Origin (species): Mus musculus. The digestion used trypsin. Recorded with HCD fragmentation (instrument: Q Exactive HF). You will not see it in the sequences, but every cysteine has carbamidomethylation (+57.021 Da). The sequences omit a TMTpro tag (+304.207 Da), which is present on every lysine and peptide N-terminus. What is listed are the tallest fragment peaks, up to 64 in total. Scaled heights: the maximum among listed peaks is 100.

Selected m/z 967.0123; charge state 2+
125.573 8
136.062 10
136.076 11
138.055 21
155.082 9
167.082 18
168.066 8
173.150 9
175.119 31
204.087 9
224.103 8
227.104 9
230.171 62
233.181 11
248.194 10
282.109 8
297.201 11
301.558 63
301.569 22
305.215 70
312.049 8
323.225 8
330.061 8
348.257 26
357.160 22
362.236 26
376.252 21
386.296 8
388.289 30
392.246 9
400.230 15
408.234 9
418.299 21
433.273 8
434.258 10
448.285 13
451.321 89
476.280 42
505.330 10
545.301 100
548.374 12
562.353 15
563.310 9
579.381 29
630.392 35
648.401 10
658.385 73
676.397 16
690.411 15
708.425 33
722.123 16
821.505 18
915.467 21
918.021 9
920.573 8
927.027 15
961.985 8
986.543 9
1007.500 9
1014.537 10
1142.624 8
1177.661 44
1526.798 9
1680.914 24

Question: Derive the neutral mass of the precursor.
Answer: 1932.010 Da = 2 × (m/z − 1.00728).

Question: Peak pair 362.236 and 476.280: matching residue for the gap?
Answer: The spacing comes out at 114.044. That corresponds to asparagine (N), residue mass 114.043.

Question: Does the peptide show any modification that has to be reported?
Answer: Yes, the peptide carries phosphorylation on S3.

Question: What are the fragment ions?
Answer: 451.321 y1, 579.381 y2, 708.425 y3, 821.505 y4, 920.573 y5, 1177.661 y7, 362.236 b1, 476.280 b2, 562.353 y2-NH3, 690.411 y3-H2O, 545.301 b3-H3PO4, 658.385 b4-H3PO4, 915.467 b6-H3PO4, 1014.537 b7-H3PO4, 448.285 a2, 918.021 precursor-H3PO4(2+), 357.160 int. PCV, 305.215 whole tag

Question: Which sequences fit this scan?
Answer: GNS(+79.97)LPCVLEQK, probability 0.99

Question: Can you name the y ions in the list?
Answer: y1, y2, y3, y4, y5 and y7.

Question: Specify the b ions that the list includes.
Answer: b1 and b2.

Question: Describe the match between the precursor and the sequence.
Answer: The error is +3.3 ppm relative to the theoretical m/z of 967.0091.